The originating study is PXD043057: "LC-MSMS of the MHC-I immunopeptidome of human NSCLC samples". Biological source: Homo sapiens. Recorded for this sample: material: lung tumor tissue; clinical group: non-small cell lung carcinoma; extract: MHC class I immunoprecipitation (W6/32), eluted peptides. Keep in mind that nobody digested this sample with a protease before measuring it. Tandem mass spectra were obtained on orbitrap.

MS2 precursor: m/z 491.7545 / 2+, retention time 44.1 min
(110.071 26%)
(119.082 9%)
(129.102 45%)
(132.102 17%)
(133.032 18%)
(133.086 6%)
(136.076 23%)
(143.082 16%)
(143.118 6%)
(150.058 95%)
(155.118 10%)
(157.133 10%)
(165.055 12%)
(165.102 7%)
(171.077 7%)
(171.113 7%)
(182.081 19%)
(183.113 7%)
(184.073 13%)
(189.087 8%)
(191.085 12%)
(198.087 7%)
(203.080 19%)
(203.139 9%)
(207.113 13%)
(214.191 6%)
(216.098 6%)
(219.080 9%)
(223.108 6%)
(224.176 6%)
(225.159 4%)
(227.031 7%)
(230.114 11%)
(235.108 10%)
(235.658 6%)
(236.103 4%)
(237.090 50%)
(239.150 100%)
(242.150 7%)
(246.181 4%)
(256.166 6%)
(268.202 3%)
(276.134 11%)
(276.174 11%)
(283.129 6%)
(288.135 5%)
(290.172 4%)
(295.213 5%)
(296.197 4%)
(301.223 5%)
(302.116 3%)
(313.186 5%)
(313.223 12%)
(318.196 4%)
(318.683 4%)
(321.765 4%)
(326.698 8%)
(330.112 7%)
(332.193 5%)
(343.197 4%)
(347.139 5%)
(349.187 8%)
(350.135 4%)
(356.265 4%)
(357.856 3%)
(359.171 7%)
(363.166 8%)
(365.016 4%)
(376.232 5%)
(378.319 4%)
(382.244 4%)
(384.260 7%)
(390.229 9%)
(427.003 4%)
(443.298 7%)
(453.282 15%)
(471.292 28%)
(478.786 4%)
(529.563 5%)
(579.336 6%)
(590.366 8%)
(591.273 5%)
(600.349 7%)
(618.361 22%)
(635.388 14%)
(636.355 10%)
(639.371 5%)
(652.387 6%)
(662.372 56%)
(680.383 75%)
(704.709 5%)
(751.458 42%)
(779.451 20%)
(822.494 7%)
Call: KLAASFQSM [99%]
Error: -0.9 ppm
Matched intensity: 27%
Bond coverage: 6 of 8
Neutral mass: 981.494 Da
Residues the ladder does not order: K1-A3
Explained peaks:
150.058  y1
237.090  y2
313.223  b3
384.260  b4
471.292  b5
618.361  b6
219.080  y2-H2O
347.139  y3-H2O
224.176  b2-H2O
225.159  b2-NH3
295.213  b3-H2O
296.197  b3-NH3
453.282  b5-H2O
600.349  b6-H2O
214.191  a2
356.265  a4
443.298  a5
590.366  a6
230.114  AAS internal
256.166  LAA internal
343.197  LAAS internal
363.166  SFQ internal